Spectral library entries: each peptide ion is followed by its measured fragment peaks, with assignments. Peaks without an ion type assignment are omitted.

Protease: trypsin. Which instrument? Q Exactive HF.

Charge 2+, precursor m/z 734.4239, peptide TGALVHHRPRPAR
(159.077, 7%) = b2
(175.119, 24%) = y1
(212.103, 10%) = b3-H2O
(230.113, 100%) = b3
(343.198, 23%) = b4
(1026.588, 16%) = y8
Confidence: 99%

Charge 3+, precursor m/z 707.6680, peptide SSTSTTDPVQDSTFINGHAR
(120.081, 59%) = imm F
(147.077, 37%) = a2
(157.060, 17%) = b2-H2O
(161.092, 31%) = ST-CO internal
(169.133, 98%) = PV-CO internal
(171.076, 61%) = ST-H2O internal
(175.071, 25%) = b2
(175.119, 49%) = y1
(185.092, 41%) = DP-CO internal
(189.087, 38%) = ST internal
(197.129, 38%) = PV internal
(213.087, 20%) = DP internal
(217.081, 14%) = TD internal
(228.134, 24%) = VQ internal
(244.094, 28%) = QD internal
(246.155, 21%) = y2
(258.107, 47%) = b3-H2O
(312.156, 23%) = DPV internal
(318.132, 17%) = TTD internal
(325.187, 45%) = PVQ internal
(345.141, 13%) = b4-H2O
(383.214, 18%) = y3
(440.232, 67%) = y4
(554.278, 100%) = y5
(667.367, 88%) = y6
(721.362, 14%) = y13²⁺
(814.430, 75%) = y7
(915.473, 35%) = y8
(1002.518, 55%) = y9
(1117.530, 69%) = y10
(1228.571, 27%) = y11-NH3
(1245.591, 57%) = y11
Confidence: 99%

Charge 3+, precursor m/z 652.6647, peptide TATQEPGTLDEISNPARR
(145.097, 55%) = a2
(155.081, 17%) = b2-H2O
(159.077, 8%) = GT internal
(169.098, 10%) = PA internal
(173.092, 44%) = b2
(175.119, 50%) = y1
(201.124, 10%) = IS internal
(212.103, 23%) = NP internal
(230.114, 54%) = TQ internal
(240.098, 11%) = QE-H2O internal
(256.128, 20%) = b3-H2O
(258.108, 13%) = QE internal
(359.155, 15%) = TQE internal
(384.188, 8%) = b4-H2O
(471.757, 28%) = y8²⁺
(482.284, 13%) = y4-NH3
(484.237, 15%) = PGTLD internal
(499.311, 8%) = y4
(585.818, 8%) = y10²⁺
(636.341, 9%) = y11²⁺
(664.845, 11%) = y12²⁺
(683.354, 16%) = y6-NH3
(704.362, 9%) = y13-H2O²⁺
(713.376, 100%) = y13²⁺
(768.890, 9%) = y14-H2O²⁺
(769.393, 10%) = y14-NH3²⁺
(777.897, 10%) = y14²⁺
(833.410, 14%) = y15-NH3²⁺
(925.468, 7%) = y8-NH3
(942.502, 9%) = y8
(1040.513, 12%) = y9-NH3
Confidence: 99%